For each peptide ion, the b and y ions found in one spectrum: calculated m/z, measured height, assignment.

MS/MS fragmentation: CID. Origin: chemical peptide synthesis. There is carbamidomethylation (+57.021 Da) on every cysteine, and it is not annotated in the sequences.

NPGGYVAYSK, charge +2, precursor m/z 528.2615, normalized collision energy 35
212.103 = 5 [b2+], 234.145 = 6 [y2+], 269.124 = 2 [b3+], 326.146 = 1 [b4+], 397.208 = 7 [y3+], 422.714 = 1 [y8++]
468.245 = 26 [y4+], 471.240 = 100 [y9++], 489.209 = 5 [b5+], 567.314 = 11 [y5+], 588.278 = 2 [b6+], 659.315 = 3 [b7+]
730.377 = 6 [y6+], 787.398 = 17 [y7+], 822.378 = 3 [b8+], 844.420 = 19 [y8+]

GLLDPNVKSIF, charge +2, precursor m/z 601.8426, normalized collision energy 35
171.113 = 2 [b2+], 279.170 = 5 [y2+], 284.197 = 12 [b3+], 366.202 = 2 [y3+], 399.224 = 35 [b4+], 402.734 = 15 [y7++]
460.248 = 5 [y8++], 462.761 = 17 [b9++], 494.297 = 18 [y4+], 496.277 = 54 [b5+], 516.790 = 35 [y9++], 519.303 = 100 [b10++]
573.332 = 65 [y10++], 593.366 = 8 [y5+], 707.409 = 2 [y6+], 709.388 = 22 [b7+], 804.461 = 85 [y7+], 837.483 = 9 [b8+]
919.488 = 35 [y8+], 924.515 = 29 [b9+], 1032.572 = 8 [y9+], 1037.599 = 82 [b10+]

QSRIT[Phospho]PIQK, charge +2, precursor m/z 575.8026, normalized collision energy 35
275.171 = 11 [y2+], 333.665 = 1 [y5++], 372.199 = 20 [b3+], 382.179 = 1 [b6++], 388.255 = 5 [y3+], 390.207 = 6 [y6++]
438.721 = 2 [b7++], 468.257 = 10 [y7++], 485.308 = 100 [y4+], 502.750 = 12 [b8++], 511.773 = 31 [y8++], 666.322 = 13 [y5+]
763.350 = 1 [b6+], 779.406 = 6 [y6+], 876.434 = 7 [b7+], 1004.492 = 7 [b8+]

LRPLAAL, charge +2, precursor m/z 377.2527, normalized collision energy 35
132.102 = 27 [y1+], 203.139 = 19 [y2+], 270.192 = 27 [b2+], 274.176 = 4 [y3+], 311.705 = 34 [b6++], 320.711 = 3 [y6++]
480.329 = 8 [b4+], 484.313 = 38 [y5+], 551.366 = 36 [b5+], 622.404 = 100 [b6+]

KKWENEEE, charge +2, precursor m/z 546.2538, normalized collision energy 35
257.197 = 7 [b2+], 277.103 = 7 [y2+], 343.685 = 4 [b5++], 443.277 = 11 [b3+], 472.727 = 100 [b7++], 482.206 = 7 [y7++]
572.319 = 21 [b4+], 686.362 = 14 [b5+], 815.405 = 25 [b6+], 835.310 = 18 [y6+], 944.447 = 39 [b7+], 963.405 = 25 [y7+]

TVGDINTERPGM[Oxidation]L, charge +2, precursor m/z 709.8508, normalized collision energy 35
258.145 = 1 [b3+], 279.137 = 3 [y2+], 336.159 = 2 [y3+], 373.172 = 8 [b4+], 433.212 = 74 [y4+], 486.256 = 10 [b5+]
523.769 = 1 [y9++], 589.313 = 34 [y5+], 600.299 = 17 [b6+], 609.793 = 28 [y11++], 644.304 = 19 [b12++], 659.327 = 3 [y12++]
701.346 = 32 [b7+], 718.355 = 16 [y6+], 819.403 = 27 [y7+], 830.389 = 8 [b8+], 933.446 = 62 [y8+], 986.490 = 100 [b9+]
1046.530 = 15 [y9+], 1161.557 = 4 [y10+], 1218.578 = 40 [y11+]

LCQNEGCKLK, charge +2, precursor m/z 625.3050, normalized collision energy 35
260.197 = 8 [y2+], 274.122 = 25 [b2+], 367.697 = 3 [y6++], 388.292 = 6 [y3+], 402.181 = 8 [b3+], 424.718 = 2 [y7++]
488.748 = 5 [y8++], 516.224 = 5 [b4+], 548.323 = 9 [y4+], 552.252 = 8 [b9++], 568.763 = 100 [y9++], 605.344 = 42 [y5+]
645.266 = 11 [b5+], 702.288 = 3 [b6+], 734.387 = 12 [y6+], 848.429 = 38 [y7+], 862.318 = 5 [b7+], 976.488 = 60 [y8+]
990.413 = 11 [b8+], 1103.497 = 34 [b9+], 1136.519 = 2 [y9+]

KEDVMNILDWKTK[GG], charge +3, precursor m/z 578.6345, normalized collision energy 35
245.653 = 3 [y3++], 258.145 = 1 [b2+], 261.156 = 6 [y1+], 302.144 = 3 [b5++], 338.692 = 10 [y4++], 359.165 = 4 [b6++]
362.203 = 10 [y2+], 373.172 = 2 [b3+], 396.206 = 11 [y5++], 415.707 = 33 [b7++], 452.748 = 26 [y6++], 472.240 = 28 [b4+]
490.298 = 21 [y3+], 509.290 = 4 [y7++], 529.763 = 14 [b9++], 566.311 = 17 [y8++], 603.281 = 6 [b5+], 622.803 = 5 [b10++]
631.832 = 2 [y9++], 676.378 = 40 [y4+], 681.366 = 2 [y10++], 686.850 = 7 [b11++], 717.324 = 39 [b6+], 737.374 = 20 [b12++]
791.405 = 100 [y5+], 803.401 = 9 [y12++], 830.408 = 67 [b7+], 904.489 = 23 [y6+], 943.492 = 8 [b8+], 1058.519 = 6 [b9+]
1244.598 = 2 [b10+]

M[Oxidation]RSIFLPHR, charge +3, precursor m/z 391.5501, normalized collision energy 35
175.119 = 4 [y1+], 205.119 = 26 [y3++], 261.661 = 6 [y4++], 312.178 = 16 [y2+], 326.168 = 10 [b5++], 335.195 = 3 [y5++]
382.710 = 22 [b6++], 409.231 = 100 [y3+], 504.260 = 12 [b4+], 522.315 = 8 [y4+], 651.328 = 43 [b5+], 669.383 = 2 [y5+]
764.412 = 10 [b6+]